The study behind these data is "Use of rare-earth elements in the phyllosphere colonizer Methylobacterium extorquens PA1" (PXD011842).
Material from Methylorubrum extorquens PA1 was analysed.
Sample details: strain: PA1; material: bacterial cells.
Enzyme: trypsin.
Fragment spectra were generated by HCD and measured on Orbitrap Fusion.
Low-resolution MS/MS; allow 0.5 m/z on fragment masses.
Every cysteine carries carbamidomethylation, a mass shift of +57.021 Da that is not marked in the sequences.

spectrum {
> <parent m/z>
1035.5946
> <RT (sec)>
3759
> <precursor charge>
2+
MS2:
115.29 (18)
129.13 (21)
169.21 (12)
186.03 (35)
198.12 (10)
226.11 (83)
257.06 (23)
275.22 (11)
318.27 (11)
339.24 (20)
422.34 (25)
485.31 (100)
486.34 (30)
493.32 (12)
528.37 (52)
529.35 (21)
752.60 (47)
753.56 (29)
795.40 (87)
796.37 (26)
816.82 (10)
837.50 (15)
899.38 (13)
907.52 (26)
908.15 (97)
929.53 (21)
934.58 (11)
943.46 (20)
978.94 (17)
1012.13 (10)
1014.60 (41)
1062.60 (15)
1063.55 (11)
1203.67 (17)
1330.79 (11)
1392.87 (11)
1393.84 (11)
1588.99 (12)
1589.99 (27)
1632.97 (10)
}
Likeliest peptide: no reliable match